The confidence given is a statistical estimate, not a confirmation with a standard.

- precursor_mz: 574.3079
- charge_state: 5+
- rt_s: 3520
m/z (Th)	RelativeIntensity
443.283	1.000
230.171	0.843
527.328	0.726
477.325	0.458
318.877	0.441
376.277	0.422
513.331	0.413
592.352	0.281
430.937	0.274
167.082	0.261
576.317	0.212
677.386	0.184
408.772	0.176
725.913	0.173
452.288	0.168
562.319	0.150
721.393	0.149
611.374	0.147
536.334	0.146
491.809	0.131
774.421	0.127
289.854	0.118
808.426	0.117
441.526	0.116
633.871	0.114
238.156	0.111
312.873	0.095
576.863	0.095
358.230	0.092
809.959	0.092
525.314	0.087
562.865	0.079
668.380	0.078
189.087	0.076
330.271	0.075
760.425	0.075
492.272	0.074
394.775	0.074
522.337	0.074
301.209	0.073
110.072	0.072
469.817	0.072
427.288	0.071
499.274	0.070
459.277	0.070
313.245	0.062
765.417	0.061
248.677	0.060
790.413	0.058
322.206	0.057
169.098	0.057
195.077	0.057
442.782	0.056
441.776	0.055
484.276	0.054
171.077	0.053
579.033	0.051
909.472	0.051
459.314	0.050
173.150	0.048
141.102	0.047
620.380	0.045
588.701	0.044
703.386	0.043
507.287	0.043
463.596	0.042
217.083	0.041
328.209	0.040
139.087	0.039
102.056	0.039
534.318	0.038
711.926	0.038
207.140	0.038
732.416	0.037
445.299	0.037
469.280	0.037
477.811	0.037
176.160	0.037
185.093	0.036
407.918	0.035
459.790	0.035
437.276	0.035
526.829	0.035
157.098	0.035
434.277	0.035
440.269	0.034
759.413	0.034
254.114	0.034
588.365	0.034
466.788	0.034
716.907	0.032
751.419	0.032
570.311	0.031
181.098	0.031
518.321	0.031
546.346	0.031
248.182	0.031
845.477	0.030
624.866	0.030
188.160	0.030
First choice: (+229.16)-AGTK(+229.16)S(+79.97)PAVS(+79.97)PSK(+229.16)TSEDTK(+229.16)
Confidence in the match: 70%
Competing matches: (+229.16)-AGTK(+229.16)S(+79.97)PAVSPS(+79.97)K(+229.16)TSEDTK(+229.16) (25%)
Protein's organism: Mus musculus
Neutral mass: 2866.503 Da
Annotation, assuming the first: y1 (376.277), y2 (477.325), y3 (592.352), y4 (721.393), y5 (808.426), y6 (909.472), y7 2+ (633.871), y8 2+ (677.386), y9 2+ (725.913), y9 3+ (484.276), b1 (301.209), b2 (358.230), b3 (459.277), b4 2+ (408.772), b5 2+ (492.272), b7 2+ (576.317), y2-H2O (459.314), y4-H2O (703.386), y5-H2O (790.413), y7-H2O 2+ (624.866), y8-H2O 2+ (668.380), y9-H2O 2+ (716.907), y10-H3PO4 2+ (760.425), y11-H3PO4 2+ (809.959), y12-H3PO4 2+ (845.477), b5-H3PO4 2+ (443.283), b6-H3PO4 2+ (491.809), b7-H3PO4 2+ (527.328), b8-H3PO4 2+ (576.863), internal PA-CO (141.102), internal PS-CO (157.098), internal PS-H2O (167.082), internal PA (169.098), internal TS-H2O (171.077), internal PS (185.093), internal TS (189.087), internal SE (217.083), internal SK(+229.16)-H2O (427.288), internal SK(+229.16) (445.299), internal SK(+229.16)T (546.346), E immonium (102.056), cleaved tag (230.171)

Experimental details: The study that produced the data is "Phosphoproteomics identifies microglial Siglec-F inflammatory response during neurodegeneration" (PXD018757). Derived from Mus musculus. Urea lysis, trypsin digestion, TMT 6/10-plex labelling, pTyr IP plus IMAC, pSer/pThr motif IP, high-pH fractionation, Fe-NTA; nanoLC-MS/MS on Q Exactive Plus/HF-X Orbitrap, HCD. Sample conditions: method: TMT labelled, phosphopeptide enrichment, LC-MS/MS. enzyme=trypsin. Which fragmentation method? HCD.